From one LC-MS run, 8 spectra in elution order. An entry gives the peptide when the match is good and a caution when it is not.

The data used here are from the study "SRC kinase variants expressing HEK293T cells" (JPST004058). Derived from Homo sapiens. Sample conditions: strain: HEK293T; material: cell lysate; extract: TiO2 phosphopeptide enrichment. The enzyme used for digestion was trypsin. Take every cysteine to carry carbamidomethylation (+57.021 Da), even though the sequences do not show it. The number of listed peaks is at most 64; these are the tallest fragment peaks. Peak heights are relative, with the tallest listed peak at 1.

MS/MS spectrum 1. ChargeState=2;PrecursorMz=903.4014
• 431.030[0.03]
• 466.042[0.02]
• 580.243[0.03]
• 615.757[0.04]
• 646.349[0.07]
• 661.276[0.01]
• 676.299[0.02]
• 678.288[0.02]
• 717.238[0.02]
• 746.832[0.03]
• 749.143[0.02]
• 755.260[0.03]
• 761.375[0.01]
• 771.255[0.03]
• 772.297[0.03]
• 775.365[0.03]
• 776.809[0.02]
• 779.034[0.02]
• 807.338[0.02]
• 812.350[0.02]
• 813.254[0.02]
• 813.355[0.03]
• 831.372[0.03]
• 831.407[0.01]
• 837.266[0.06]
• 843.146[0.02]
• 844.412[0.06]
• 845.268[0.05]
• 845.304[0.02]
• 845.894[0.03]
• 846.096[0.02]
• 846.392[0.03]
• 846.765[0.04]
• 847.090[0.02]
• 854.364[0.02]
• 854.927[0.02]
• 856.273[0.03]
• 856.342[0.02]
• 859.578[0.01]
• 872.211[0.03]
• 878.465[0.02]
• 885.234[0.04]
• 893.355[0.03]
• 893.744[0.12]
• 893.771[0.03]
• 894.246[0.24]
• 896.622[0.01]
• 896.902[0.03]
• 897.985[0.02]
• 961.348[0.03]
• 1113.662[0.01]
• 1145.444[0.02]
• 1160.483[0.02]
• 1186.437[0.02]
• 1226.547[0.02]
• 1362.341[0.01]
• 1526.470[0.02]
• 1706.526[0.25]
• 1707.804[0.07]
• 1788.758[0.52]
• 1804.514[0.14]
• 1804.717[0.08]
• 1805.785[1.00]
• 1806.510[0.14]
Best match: QEANHLQGS(ph)DGQQSVK
Certainty: 0.50
Alternative assignments: another sequence or form (prob. 0.50)
Measured neutral mass: 1804.788 Da
Explained peaks:
• 431.030[0.03] (?)
• 466.042[0.02] (?)
• 580.243[0.03] (b5)
• 615.757[0.04] (?)
• 646.349[0.07] (y6)
• 661.276[0.01] (?)
• 676.299[0.02] (b6-NH3)
• 678.288[0.02] (?)
• 717.238[0.02] (?)
• 746.832[0.03] (?)
• 749.143[0.02] (?)
• 755.260[0.03] (?)
• 761.375[0.01] (y7)
• 771.255[0.03] (?)
• 772.297[0.03] (b14-NH3^2)
• 775.365[0.03] (?)
• 776.809[0.02] (?)
• 779.034[0.02] (?)
• 807.338[0.02] (?)
• 812.350[0.02] (?)
• 813.254[0.02] (?)
• 813.355[0.03] (?)
• 831.372[0.03] (?)
• 831.407[0.01] (?)
• 837.266[0.06] (?)
• 843.146[0.02] (?)
• 844.412[0.06] (?)
• 845.268[0.05] (?)
• 845.304[0.02] (?)
• 845.894[0.03] (?)
• 846.096[0.02] (?)
• 846.392[0.03] (?)
• 846.765[0.04] (?)
• 847.090[0.02] (?)
• 854.364[0.02] (?)
• 854.927[0.02] (?)
• 856.273[0.03] (?)
• 856.342[0.02] (?)
• 859.578[0.01] (?)
• 872.211[0.03] (?)
• 878.465[0.02] (?)
• 885.234[0.04] (?)
• 893.355[0.03] (?)
• 893.744[0.12] (?)
• 893.771[0.03] (?)
• 894.246[0.24] (?)
• 896.622[0.01] (?)
• 896.902[0.03] (?)
• 897.985[0.02] (?)
• 961.348[0.03] (?)
• 1113.662[0.01] (?)
• 1145.444[0.02] (?)
• 1160.483[0.02] (?)
• 1186.437[0.02] (?)
• 1226.547[0.02] (y11)
• 1362.341[0.01] (?)
• 1526.470[0.02] (?)
• 1706.526[0.25] (?)
• 1707.804[0.07] (?)
• 1788.758[0.52] (?)
• 1804.514[0.14] (?)
• 1804.717[0.08] (?)
• 1805.785[1.00] (parent)
• 1806.510[0.14] (?)

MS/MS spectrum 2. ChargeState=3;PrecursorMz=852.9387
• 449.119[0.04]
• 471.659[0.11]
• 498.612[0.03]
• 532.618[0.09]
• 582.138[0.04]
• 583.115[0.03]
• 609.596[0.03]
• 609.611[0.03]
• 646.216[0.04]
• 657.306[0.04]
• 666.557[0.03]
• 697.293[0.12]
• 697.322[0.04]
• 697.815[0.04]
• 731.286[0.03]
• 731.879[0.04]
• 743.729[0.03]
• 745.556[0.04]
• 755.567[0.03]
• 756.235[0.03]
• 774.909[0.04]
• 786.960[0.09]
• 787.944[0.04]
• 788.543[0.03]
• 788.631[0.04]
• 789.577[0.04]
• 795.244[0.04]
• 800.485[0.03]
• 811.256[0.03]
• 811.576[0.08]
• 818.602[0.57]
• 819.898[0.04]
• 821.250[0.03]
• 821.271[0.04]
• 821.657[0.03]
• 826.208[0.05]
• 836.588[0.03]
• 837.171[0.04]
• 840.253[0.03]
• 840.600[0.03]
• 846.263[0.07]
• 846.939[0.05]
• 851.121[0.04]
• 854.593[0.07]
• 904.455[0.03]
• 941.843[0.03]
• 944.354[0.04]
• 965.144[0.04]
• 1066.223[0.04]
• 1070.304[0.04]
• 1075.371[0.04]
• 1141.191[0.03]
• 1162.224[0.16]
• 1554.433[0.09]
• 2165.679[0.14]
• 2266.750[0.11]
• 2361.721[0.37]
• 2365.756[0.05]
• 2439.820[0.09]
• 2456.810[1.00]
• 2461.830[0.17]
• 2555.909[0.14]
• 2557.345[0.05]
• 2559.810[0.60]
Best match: none found
Measured neutral mass: 2555.794 Da

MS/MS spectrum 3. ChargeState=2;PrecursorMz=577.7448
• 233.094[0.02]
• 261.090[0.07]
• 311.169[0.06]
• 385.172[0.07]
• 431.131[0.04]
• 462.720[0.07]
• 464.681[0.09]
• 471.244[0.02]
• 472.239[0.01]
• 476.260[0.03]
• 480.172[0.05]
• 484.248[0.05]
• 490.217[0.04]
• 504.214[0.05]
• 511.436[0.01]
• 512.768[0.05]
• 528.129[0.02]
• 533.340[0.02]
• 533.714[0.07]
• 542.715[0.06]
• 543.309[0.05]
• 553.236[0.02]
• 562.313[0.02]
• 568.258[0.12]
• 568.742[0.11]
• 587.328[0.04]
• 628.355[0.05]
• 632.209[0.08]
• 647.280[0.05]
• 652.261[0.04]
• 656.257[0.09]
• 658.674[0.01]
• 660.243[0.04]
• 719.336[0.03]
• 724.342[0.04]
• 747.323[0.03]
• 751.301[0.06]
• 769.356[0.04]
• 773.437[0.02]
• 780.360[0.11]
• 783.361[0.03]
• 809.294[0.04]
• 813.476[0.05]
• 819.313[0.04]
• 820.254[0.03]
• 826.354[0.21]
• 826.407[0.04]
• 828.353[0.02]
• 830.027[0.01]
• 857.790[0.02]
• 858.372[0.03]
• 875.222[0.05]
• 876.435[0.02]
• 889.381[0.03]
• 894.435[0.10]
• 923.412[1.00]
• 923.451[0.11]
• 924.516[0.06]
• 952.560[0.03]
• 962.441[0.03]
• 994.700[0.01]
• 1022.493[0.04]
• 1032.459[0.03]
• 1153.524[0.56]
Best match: ACPGLTY(ph)HR
Certainty: 0.45
Alternative assignments: another sequence or form (prob. 0.55)
Measured neutral mass: 1153.475 Da
Explained peaks:
• 233.094[0.02] (?)
• 261.090[0.07] (?)
• 311.169[0.06] (?)
• 385.172[0.07] (y5^2)
• 431.131[0.04] (?)
• 462.720[0.07] (?)
• 464.681[0.09] (?)
• 471.244[0.02] (?)
• 472.239[0.01] (?)
• 476.260[0.03] (?)
• 480.172[0.05] (?)
• 484.248[0.05] (?)
• 490.217[0.04] (?)
• 504.214[0.05] (?)
• 511.436[0.01] (?)
• 512.768[0.05] (?)
• 528.129[0.02] (?)
• 533.340[0.02] (?)
• 533.714[0.07] (y8-NH3^2)
• 542.715[0.06] (?)
• 543.309[0.05] (?)
• 553.236[0.02] (?)
• 562.313[0.02] (?)
• 568.258[0.12] (?)
• 568.742[0.11] (parent-H2O^2)
• 587.328[0.04] (?)
• 628.355[0.05] (?)
• 632.209[0.08] (?)
• 647.280[0.05] (?)
• 652.261[0.04] (?)
• 656.257[0.09] (y4)
• 658.674[0.01] (?)
• 660.243[0.04] (?)
• 719.336[0.03] (?)
• 724.342[0.04] (?)
• 747.323[0.03] (?)
• 751.301[0.06] (?)
• 769.356[0.04] (?)
• 773.437[0.02] (?)
• 780.360[0.11] (?)
• 783.361[0.03] (?)
• 809.294[0.04] (?)
• 813.476[0.05] (?)
• 819.313[0.04] (?)
• 820.254[0.03] (?)
• 826.354[0.21] (y6)
• 826.407[0.04] (?)
• 828.353[0.02] (?)
• 830.027[0.01] (?)
• 857.790[0.02] (?)
• 858.372[0.03] (?)
• 875.222[0.05] (?)
• 876.435[0.02] (?)
• 889.381[0.03] (?)
• 894.435[0.10] (?)
• 923.412[1.00] (y7)
• 923.451[0.11] (?)
• 924.516[0.06] (?)
• 952.560[0.03] (?)
• 962.441[0.03] (?)
• 994.700[0.01] (?)
• 1022.493[0.04] (?)
• 1032.459[0.03] (?)
• 1153.524[0.56] (?)

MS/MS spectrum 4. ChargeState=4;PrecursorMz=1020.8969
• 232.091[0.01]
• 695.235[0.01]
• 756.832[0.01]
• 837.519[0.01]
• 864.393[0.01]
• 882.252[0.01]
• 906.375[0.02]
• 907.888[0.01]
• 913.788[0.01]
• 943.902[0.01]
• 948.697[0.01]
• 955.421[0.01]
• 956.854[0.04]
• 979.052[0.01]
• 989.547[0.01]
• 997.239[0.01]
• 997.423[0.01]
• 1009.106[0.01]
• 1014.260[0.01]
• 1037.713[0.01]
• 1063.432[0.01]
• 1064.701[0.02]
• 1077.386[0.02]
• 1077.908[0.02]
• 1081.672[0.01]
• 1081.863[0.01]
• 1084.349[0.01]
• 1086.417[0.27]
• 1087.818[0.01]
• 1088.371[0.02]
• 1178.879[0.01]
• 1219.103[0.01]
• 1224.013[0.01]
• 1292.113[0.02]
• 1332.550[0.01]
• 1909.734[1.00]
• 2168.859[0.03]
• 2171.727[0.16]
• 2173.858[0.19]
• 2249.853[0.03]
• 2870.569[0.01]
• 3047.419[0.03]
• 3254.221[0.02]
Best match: no reliable match
Measured neutral mass: 4079.558 Da

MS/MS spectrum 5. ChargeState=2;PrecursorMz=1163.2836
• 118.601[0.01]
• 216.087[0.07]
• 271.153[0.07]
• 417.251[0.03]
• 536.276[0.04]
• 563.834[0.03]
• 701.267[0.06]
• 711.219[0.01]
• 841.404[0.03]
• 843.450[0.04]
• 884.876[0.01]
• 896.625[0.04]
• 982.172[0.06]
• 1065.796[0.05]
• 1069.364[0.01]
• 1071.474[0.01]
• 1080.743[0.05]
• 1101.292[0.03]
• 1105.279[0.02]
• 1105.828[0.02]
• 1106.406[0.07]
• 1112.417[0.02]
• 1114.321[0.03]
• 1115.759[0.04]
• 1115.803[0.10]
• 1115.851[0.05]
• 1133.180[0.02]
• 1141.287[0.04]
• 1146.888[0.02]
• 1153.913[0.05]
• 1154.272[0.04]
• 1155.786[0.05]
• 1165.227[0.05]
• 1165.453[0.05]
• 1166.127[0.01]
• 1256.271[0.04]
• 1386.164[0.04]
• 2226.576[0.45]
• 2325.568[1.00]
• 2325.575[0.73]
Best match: no reliable match
Measured neutral mass: 2324.553 Da

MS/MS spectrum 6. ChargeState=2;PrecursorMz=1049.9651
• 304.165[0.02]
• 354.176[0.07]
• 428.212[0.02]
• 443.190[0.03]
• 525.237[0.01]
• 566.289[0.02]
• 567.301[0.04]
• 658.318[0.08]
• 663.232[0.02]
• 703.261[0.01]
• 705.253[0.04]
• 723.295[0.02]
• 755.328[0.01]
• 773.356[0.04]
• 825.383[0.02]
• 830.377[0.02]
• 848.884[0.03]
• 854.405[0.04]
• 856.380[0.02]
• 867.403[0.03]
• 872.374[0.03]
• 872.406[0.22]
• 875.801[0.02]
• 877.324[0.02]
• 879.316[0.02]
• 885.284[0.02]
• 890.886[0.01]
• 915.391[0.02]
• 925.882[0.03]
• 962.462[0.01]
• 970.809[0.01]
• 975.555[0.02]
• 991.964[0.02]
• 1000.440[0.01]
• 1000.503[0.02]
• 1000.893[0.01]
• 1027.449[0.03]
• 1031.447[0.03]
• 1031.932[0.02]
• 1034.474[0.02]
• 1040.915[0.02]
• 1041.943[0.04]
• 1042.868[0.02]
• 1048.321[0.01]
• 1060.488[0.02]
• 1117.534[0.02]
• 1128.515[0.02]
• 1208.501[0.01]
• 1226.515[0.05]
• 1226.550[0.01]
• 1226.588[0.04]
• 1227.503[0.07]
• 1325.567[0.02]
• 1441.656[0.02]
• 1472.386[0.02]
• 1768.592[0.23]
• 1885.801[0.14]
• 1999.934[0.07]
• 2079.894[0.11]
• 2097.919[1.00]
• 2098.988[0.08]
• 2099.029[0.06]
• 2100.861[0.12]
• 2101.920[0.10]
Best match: no peptide assigned
Measured neutral mass: 2097.916 Da

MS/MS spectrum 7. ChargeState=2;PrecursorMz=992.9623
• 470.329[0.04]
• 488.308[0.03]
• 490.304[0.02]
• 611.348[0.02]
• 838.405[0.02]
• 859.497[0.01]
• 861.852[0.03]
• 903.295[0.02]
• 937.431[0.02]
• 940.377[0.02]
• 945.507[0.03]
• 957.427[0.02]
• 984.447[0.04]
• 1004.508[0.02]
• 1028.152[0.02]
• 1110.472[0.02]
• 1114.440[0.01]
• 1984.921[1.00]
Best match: DGKPVIEY(ph)QEEELLDK
Certainty: 0.60
Alternative assignments: another sequence or form (prob. 0.40)
Measured neutral mass: 1983.910 Da
Explained peaks:
• 470.329[0.04] (?)
• 488.308[0.03] (y4)
• 490.304[0.02] (?)
• 611.348[0.02] (?)
• 838.405[0.02] (?)
• 859.497[0.01] (?)
• 861.852[0.03] (?)
• 903.295[0.02] (?)
• 937.431[0.02] (?)
• 940.377[0.02] (?)
• 945.507[0.03] (?)
• 957.427[0.02] (?)
• 984.447[0.04] (parent-NH3^2)
• 1004.508[0.02] (?)
• 1028.152[0.02] (?)
• 1110.472[0.02] (b9)
• 1114.440[0.01] (?)
• 1984.921[1.00] (parent)

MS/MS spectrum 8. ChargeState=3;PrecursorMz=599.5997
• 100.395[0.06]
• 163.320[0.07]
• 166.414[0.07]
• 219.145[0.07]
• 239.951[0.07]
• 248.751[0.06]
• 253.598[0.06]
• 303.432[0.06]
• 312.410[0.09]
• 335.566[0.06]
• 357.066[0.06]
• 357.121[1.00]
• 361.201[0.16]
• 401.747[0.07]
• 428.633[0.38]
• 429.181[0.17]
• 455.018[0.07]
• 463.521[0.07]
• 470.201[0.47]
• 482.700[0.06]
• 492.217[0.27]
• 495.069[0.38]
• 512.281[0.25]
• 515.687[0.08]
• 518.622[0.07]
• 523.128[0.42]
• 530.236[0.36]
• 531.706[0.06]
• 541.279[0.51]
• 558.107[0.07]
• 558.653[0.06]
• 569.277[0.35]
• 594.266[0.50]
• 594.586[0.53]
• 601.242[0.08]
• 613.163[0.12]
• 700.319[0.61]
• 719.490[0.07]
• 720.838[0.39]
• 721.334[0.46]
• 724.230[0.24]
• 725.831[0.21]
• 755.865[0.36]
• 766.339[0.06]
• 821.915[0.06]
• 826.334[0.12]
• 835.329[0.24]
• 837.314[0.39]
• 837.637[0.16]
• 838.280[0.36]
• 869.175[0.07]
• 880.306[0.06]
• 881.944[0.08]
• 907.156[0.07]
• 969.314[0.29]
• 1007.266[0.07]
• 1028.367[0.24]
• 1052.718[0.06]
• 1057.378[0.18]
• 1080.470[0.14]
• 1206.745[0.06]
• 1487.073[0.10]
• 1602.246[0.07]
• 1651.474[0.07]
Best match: IY(ph)IVMNY(ph)VEHDLK
Certainty: 0.55
Alternative assignments: another sequence or form (prob. 0.45)
Measured neutral mass: 1795.777 Da
Explained peaks:
• 100.395[0.06] (?)
• 163.320[0.07] (?)
• 166.414[0.07] (?)
• 219.145[0.07] (?)
• 239.951[0.07] (?)
• 248.751[0.06] (?)
• 253.598[0.06] (?)
• 303.432[0.06] (?)
• 312.410[0.09] (?)
• 335.566[0.06] (?)
• 357.066[0.06] (?)
• 357.121[1.00] (b2)
• 361.201[0.16] (?)
• 401.747[0.07] (?)
• 428.633[0.38] (?)
• 429.181[0.17] (?)
• 455.018[0.07] (?)
• 463.521[0.07] (?)
• 470.201[0.47] (b3)
• 482.700[0.06] (?)
• 492.217[0.27] (y7^2)
• 495.069[0.38] (?)
• 512.281[0.25] (y4)
• 515.687[0.08] (?)
• 518.622[0.07] (?)
• 523.128[0.42] (?)
• 530.236[0.36] (?)
• 531.706[0.06] (?)
• 541.279[0.51] (a4)
• 558.107[0.07] (?)
• 558.653[0.06] (?)
• 569.277[0.35] (b4)
• 594.266[0.50] (?)
• 594.586[0.53] (?)
• 601.242[0.08] (?)
• 613.163[0.12] (?)
• 700.319[0.61] (b5)
• 719.490[0.07] (?)
• 720.838[0.39] (y11^2)
• 721.334[0.46] (y11^2+i)
• 724.230[0.24] (?)
• 725.831[0.21] (?)
• 755.865[0.36] (?)
• 766.339[0.06] (?)
• 821.915[0.06] (?)
• 826.334[0.12] (?)
• 835.329[0.24] (?)
• 837.314[0.39] (?)
• 837.637[0.16] (?)
• 838.280[0.36] (?)
• 869.175[0.07] (?)
• 880.306[0.06] (?)
• 881.944[0.08] (?)
• 907.156[0.07] (?)
• 969.314[0.29] (?)
• 1007.266[0.07] (?)
• 1028.367[0.24] (?)
• 1052.718[0.06] (?)
• 1057.378[0.18] (b7)
• 1080.470[0.14] (?)
• 1206.745[0.06] (?)
• 1487.073[0.10] (?)
• 1602.246[0.07] (?)
• 1651.474[0.07] (?)